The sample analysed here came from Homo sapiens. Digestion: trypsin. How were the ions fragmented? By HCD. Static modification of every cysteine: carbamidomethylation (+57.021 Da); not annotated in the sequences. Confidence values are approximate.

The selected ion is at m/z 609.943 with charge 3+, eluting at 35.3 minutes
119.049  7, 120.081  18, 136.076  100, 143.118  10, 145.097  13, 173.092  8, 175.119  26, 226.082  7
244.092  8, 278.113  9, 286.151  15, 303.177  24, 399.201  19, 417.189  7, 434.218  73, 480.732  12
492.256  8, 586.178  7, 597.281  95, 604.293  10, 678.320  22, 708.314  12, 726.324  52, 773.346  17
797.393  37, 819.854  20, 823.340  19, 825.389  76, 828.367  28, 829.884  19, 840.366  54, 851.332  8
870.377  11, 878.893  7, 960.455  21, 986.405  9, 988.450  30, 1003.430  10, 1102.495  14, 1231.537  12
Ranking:
  ATYREGFYNEYMQR	very high, 99%
Formula: C81H114N22O25S
Bonds covered: 11 of 13
Measured neutral mass: 1826.807 Da
Marked peaks:
175.119  y1
303.177  y2
434.218  y3
597.281  y4
726.324  y5
840.366  y6
1003.430  y7
828.367  y12^2
878.893  y13^2
173.092  b2
492.256  b4
678.320  b6
825.389  b7
988.450  b8
1102.495  b9
1231.537  b10
286.151  y2-NH3
417.189  y3-NH3
708.314  y5-H2O
823.340  y6-NH3
986.405  y7-NH3
819.854  y12-NH3^2
870.377  y13-NH3^2
145.097  a2
797.393  a7
960.455  a8
226.082  internal NE-H2O
244.092  internal NE
278.113  internal YN
120.081  immonium F
136.076  immonium Y